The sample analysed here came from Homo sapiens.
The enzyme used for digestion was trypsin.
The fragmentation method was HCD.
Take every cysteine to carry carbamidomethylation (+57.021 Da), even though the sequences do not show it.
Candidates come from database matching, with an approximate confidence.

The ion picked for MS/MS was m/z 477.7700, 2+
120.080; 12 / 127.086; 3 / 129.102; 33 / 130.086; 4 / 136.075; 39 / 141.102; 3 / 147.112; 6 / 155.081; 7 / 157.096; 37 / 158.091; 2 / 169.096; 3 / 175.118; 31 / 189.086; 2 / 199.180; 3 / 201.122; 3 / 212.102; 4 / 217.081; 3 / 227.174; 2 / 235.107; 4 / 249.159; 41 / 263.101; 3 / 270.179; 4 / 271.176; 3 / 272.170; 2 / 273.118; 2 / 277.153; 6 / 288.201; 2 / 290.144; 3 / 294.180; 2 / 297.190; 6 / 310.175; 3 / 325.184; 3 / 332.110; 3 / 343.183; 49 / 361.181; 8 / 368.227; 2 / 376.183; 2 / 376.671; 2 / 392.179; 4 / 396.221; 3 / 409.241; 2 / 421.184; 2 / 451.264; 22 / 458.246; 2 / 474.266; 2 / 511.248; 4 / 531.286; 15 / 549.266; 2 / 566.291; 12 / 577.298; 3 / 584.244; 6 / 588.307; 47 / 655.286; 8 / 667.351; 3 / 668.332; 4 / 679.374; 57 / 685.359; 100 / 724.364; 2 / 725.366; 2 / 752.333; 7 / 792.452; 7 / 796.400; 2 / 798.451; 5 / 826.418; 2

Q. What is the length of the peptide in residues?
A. 9 residues.

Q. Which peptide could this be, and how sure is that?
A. {"(carb)-IIPGGIADR": "99%"}

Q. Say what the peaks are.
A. 127.086 [int PG-CO], 129.102 [a1+], 155.081 [int PG], 157.096 [b1+], 158.091 [y1-NH3+], 175.118 [y1+], 212.102 [int PGG], 270.179 [b2+], 273.118 [y2-NH3+], 290.144 [y2+], 325.184 [int IPGG], 343.183 [y7++], 361.181 [y3+], 396.221 [int PGGIA], 474.266 [y4+], 511.248 [int PGGIAD], 531.286 [y5+], 588.307 [y6+], 667.351 [y7-H2O+], 668.332 [y7-NH3+], 685.359 [y7+]

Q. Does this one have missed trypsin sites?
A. None present.